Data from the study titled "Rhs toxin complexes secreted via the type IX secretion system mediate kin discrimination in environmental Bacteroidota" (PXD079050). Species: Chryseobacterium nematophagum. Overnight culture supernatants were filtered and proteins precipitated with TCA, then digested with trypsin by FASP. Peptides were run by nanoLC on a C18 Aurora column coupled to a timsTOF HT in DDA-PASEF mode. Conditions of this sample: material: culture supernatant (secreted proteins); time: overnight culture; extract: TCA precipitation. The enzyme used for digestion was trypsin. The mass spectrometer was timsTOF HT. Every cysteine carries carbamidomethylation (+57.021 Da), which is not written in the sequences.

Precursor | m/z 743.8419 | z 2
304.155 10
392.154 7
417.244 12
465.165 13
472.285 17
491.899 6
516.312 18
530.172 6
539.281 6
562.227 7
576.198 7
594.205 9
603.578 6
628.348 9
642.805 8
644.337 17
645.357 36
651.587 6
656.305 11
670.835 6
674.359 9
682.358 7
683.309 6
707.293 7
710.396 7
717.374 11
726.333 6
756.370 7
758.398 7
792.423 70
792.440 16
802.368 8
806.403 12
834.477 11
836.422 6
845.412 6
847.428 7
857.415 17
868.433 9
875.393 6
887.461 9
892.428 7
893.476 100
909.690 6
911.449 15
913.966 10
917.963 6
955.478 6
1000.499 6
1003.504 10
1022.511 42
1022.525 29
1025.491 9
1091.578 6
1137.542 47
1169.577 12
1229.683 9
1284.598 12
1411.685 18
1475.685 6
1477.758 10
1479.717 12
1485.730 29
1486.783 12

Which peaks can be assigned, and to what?
y3 417.24, y4 516.31, y5 645.36, y6 792.42, y7 893.48, y8 1022.51, y9 1137.54, y10 1284.60, y10²⁺ 642.81, b4 465.17, b5 594.21, b5-H2O 576.20

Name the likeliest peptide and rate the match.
{"DSFDETFEVLER": "99%"}

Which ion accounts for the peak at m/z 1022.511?
That peak, m/z 1022.511, is y8: the last 8 residues (ETFEVLER), charge 1+.

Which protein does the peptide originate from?
TatD family deoxyribonuclease (D1632_14710, A0A3M7L7U0), residues 132 to 143.